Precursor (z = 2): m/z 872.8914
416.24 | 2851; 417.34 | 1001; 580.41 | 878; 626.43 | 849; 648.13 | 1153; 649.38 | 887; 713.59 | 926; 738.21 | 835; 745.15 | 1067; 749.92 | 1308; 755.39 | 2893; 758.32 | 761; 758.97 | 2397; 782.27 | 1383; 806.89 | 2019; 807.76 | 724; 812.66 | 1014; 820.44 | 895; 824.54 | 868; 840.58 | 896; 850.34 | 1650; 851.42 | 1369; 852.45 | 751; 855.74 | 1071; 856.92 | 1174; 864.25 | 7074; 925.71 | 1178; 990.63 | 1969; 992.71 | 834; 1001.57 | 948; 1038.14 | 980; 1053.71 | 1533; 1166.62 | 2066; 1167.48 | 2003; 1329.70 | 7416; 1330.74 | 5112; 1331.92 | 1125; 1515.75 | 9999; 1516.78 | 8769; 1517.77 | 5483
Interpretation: HSESNAELGQLYWPN
Reliability: high, 99%
Competing matches: n/a
Formula: C77H109N21O26
Monoisotopic mass: 1743.7853 Da
Mass error: -9.7 ppm
Cleavages seen: 6 of 14
Residues whose order the peaks leave open: H1-A6, L8-G9, Q10-L11, P14-N15
What each peak is: 1515.75 = b13 | 1516.78 = b13 isotope | 1329.70 = b12 | 864.25 = parent-H2O 2+ | 1330.74 = b12 isotope | 755.39 = b7 | 416.24 = y3 | 1166.62 = b11 | 990.63 = y8 | 417.34 = y3 isotope | 820.44 = y6 | 626.43 = b6 | 758.32 = b13 2+

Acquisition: This one is from Homo sapiens. Proteins were cut into peptides with trypsin. Measured on LTQ Orbitrap Velos (CID). MS2 resolution: low (0.5 m/z tolerance).